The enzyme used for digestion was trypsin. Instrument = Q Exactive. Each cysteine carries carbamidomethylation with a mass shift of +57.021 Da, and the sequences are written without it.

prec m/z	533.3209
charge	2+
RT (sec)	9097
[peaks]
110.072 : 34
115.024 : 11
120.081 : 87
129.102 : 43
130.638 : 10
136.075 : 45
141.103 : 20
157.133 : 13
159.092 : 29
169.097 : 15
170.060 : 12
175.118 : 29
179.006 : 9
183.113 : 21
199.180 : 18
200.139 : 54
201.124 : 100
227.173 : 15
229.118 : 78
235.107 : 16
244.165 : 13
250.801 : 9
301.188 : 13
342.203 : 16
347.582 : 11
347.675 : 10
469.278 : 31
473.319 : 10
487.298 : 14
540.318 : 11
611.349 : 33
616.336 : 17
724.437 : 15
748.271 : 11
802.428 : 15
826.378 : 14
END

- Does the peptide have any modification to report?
  Modifications to report: none.

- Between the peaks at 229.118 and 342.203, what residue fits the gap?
  Observed 113.085, residue mass 113.084, matched to leucine or isoleucine (L/I).

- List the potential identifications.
    DLLLAAPAGPK - 99%

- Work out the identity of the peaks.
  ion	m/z
y1-H2O	129.102
a2	201.124
b2	229.118
y2	244.165
y3	301.188
b3	342.203
y5	469.278
y6	540.318
y7	611.349
y8	724.437

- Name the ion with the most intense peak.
  m/z 201.124 corresponds to a2, i.e. the first 2 residues (DL), charge 1+, minus CO.

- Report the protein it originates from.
  Protein tex (tex, A0ABR4RHD6), residues 343 to 353.

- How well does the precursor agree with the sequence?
  Computed m/z 533.3188, giving +4.0 ppm error.